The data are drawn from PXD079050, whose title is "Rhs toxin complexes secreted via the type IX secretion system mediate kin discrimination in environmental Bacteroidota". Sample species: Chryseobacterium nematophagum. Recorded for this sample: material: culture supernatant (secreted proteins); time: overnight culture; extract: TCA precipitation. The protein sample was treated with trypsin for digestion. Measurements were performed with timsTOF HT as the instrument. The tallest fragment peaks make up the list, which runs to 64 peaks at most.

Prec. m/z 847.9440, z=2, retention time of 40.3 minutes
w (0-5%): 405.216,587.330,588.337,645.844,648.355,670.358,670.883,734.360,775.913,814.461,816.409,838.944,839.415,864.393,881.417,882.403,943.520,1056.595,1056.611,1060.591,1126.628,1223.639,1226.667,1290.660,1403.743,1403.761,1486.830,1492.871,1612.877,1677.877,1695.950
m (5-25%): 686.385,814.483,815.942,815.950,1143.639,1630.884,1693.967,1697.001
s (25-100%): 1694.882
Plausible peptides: {"GSFIM(ox)SLEKPETIAR": 0.99}
PTMs: oxidation on M5; Molecular formula: C74H123N19O24S; Mass error: +1.5 ppm; Share of listed intensity explained: 67%; Bonds covered: 8 of 14; Measured neutral mass: 1693.873 Da
Peak assignments: 405.216 -> b4; 645.844 -> y11++; 686.385 -> y6; 734.360 -> b7-H2O; 775.913 -> y13++; 814.483 -> y7; 815.950 -> prec-CH4SO++; 838.944 -> prec-H2O++; 881.417 -> b8; 943.520 -> y8; 1056.611 -> y9; 1126.628 -> y10-NH3; 1143.639 -> y10; 1290.660 -> y11; 1403.761 -> y12; 1486.830 -> y13-CH4SO; 1694.882 -> prec